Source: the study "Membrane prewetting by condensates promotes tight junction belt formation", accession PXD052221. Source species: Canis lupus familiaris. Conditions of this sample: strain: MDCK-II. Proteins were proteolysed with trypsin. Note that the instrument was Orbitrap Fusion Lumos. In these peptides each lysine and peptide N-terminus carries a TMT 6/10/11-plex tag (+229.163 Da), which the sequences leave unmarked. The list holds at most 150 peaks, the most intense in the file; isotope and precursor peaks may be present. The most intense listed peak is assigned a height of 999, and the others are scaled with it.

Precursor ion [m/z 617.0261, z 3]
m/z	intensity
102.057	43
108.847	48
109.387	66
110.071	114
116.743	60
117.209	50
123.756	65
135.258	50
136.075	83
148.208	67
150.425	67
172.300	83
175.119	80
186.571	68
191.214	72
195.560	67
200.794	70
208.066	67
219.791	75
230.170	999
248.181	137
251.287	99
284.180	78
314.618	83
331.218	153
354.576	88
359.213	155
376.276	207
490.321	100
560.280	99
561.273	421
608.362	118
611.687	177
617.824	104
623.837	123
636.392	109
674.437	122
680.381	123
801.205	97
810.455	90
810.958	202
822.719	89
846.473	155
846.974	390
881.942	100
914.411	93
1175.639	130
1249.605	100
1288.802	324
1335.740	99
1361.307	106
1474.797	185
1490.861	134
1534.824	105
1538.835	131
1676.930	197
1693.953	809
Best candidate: ESDQKEALNK, almost certain, 99%
Monoisotopic mass: 1848.0561 Da
Matched intensity: 37%
Bond coverage: 6 of 9
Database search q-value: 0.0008
Organism: Canis lupus
Peaks accounted for: y1 376.276, y2 490.321, y4 674.437, y7 1288.802, y9 1490.861, b1 359.213, b3 561.273, b6 1175.639, b7(2+) 623.837, b8(2+) 680.381, y7-17(2+) 636.392, a1 331.218, intact tag 230.170